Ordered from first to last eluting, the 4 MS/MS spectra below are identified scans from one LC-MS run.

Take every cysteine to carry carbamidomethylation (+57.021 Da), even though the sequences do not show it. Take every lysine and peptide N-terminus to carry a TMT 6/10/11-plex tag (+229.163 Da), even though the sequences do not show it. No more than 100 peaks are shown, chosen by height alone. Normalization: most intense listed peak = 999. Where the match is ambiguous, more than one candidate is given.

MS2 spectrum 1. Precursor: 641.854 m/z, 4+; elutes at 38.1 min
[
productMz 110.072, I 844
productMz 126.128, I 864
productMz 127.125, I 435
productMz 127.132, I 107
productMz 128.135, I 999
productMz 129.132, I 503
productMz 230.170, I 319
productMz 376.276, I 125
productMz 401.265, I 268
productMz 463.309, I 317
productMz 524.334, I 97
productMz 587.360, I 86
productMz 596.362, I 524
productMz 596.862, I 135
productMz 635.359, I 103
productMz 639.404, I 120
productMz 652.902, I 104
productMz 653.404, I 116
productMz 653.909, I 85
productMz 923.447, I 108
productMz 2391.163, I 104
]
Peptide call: KVDFVSGLHTVCGAGDSK
Certainty: 90%
Competing matches: none
Cleavages seen: 8 of 17; Organism: Danio rerio; Stretches of unproven order: K1-D3, F4-V5, S6-G7, H9-V11, C12-A14, G15-D16
Fragment matches:
H immonium 110.072
reporter ion 126.128
reporter ion 127.125
reporter ion 127.132
reporter ion 128.135
reporter ion 129.132
cleaved tag 230.170
y1 376.276
b3++ 401.265
y2 463.309
b5++ 524.334
b7-H2O++ 587.360
b7++ 596.362
b7++ 13C 596.862
y4 635.359
b8++ 652.902
b8++ 13C 653.404
b8++ 13C2 653.909
y7 923.447

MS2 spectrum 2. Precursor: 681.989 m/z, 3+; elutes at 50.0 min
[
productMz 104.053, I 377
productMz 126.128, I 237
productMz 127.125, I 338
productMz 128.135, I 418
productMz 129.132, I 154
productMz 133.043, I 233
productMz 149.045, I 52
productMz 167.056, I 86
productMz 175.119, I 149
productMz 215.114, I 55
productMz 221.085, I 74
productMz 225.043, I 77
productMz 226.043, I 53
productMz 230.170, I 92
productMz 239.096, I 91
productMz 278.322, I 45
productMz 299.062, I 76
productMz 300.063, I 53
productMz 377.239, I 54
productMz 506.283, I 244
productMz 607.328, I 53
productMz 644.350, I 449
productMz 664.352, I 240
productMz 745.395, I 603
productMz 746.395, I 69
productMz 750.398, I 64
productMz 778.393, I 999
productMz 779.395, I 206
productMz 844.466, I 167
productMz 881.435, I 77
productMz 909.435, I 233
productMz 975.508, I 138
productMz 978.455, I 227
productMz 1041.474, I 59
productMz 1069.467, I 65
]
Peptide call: FETGNMCMVTGGANLGR
Certainty: 99%
Competing matches: none
Cleavages seen: 11 of 16; Organism: Danio rerio; Stretches of unproven order: G11-G16
Fragment matches:
M immonium 104.053
reporter ion 126.128
reporter ion 127.125
reporter ion 128.135
reporter ion 129.132
C(cam) immonium 133.043
y1 175.119
y2-NH3 215.114
cleaved tag 230.170
b1 377.239
b2 506.283
b3 607.328
y7 644.350
b4 664.352
y8 745.395
y8 13C 746.395
a5 750.398
b5 778.393
b5 13C 779.395
y9 844.466
a6 881.435
b6 909.435
y10 975.508
a7 1041.474
b7 1069.467

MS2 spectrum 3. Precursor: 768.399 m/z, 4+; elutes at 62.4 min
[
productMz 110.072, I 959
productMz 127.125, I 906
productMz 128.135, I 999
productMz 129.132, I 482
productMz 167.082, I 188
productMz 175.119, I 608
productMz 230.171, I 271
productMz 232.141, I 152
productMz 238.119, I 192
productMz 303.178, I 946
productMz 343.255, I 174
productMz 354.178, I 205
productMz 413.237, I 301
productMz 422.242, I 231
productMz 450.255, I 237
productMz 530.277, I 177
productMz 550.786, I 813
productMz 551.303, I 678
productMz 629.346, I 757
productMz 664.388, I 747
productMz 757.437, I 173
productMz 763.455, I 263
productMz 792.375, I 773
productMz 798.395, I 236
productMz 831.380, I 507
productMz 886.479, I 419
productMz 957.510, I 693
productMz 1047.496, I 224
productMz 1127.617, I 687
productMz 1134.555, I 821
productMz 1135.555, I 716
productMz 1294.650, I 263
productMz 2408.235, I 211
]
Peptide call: GYTLVSGGTDNHLVLVDLRPQGMDGAR
Certainty: 90%
Competing matches: none
Cleavages seen: 9 of 26; Organism: Danio rerio; Stretches of unproven order: G1-Y2, S6-N11, H12-D17, L18-R19, P20-D24, G25-A26
Fragment matches:
H immonium 110.072
reporter ion 127.125
reporter ion 128.135
reporter ion 129.132
y1 175.119
cleaved tag 230.171
y3 303.178
b2 450.255
y10++ 550.786
b3 551.303
b4 664.388
b5 763.455
y8 831.380
b11 1294.650

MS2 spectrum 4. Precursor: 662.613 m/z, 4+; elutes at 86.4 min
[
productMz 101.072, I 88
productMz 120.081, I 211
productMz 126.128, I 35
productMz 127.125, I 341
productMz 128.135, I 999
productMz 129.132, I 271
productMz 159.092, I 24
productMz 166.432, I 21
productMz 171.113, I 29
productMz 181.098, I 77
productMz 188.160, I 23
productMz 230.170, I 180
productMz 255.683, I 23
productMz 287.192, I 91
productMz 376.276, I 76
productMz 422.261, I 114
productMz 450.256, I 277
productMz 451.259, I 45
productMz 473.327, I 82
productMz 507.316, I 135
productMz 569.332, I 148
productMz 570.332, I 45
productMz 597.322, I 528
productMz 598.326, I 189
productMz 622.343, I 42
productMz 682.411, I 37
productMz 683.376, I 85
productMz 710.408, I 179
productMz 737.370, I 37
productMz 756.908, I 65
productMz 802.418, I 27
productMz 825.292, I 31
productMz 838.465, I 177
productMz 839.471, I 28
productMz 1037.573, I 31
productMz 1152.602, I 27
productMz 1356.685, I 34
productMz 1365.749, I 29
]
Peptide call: GYFIQPTVFGDVKDDMK
Certainty: 99%
Competing matches: none
Cleavages seen: 11 of 16; Organism: Danio rerio; Stretches of unproven order: P6-V8, G10-K13
Fragment matches:
Q immonium 101.072
F immonium 120.081
reporter ion 126.128
reporter ion 127.125
reporter ion 128.135
reporter ion 129.132
cleaved tag 230.170
b1 287.192
y1 376.276
a2 422.261
b2 450.256
b2 13C 451.259
y2 507.316
a3 569.332
a3 13C 570.332
b3 597.322
b3 13C 598.326
y3 622.343
a4 682.411
y8++ 683.376
b4 710.408
y4 737.370
y9++ 756.908
b5 838.465
b5 13C 839.471
y8 1365.749

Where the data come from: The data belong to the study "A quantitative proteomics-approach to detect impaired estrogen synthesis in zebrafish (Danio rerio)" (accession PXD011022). The sample was obtained from Danio rerio. Experimental condition: material: liver; time: 21 days exposure. Digestion was done with trypsin. Spectrometer: Q Exactive.